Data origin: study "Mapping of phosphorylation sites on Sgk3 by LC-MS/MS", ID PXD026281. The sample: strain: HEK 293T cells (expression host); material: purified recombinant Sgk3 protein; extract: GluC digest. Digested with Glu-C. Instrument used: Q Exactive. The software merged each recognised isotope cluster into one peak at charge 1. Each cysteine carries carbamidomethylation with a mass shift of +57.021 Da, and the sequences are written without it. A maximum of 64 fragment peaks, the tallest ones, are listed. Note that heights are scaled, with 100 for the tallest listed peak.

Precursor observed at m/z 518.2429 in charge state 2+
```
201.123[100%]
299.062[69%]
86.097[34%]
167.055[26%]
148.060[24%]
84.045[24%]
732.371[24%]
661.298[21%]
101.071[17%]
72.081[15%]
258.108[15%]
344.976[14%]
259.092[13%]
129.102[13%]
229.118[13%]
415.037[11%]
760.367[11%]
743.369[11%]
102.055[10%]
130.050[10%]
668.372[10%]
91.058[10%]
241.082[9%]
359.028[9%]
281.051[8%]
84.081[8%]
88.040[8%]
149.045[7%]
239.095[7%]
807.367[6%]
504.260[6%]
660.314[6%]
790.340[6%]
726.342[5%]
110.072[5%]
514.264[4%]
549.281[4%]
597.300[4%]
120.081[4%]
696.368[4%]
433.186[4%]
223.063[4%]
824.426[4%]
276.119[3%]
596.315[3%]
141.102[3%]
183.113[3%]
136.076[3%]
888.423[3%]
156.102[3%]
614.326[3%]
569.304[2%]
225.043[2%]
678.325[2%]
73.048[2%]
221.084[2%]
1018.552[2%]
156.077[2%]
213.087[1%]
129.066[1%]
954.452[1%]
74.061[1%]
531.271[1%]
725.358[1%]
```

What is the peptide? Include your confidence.
DIERM[Oxidation]VQE (99%)

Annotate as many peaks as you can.
72.081  immonium V
84.045  immonium E-H2O
86.097  immonium L/I
88.040  a(1)
101.071  immonium Q
102.055  immonium E
130.050  y(1)-H2O
148.060  y(1)
201.123  a(2)
229.118  b(2)
258.108  y(2)-H2O
259.092  y(2)-NH3
276.119  y(2)
433.186  int. ERM[Oxidation]
514.264  b(4)
531.271  int. RM[Oxidation]VQ
597.300  b(5)-CH4SO
614.326  y(5)-CH4SO
660.314  y(5)-H2O
661.298  b(5)
678.325  y(5)
696.368  b(6)-CH4SO
732.371  a(6)
743.369  y(6)-CH4SO
760.367  b(6)
790.340  y(6)-NH3
807.367  y(6)
824.426  b(7)-CH4SO
888.423  b(7)

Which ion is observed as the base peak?
The peak at m/z 201.123 is a(2): the first 2 residues (DI), charge 1+, minus CO.

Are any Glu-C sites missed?
Missed cleavages: 1; C-terminal to E3.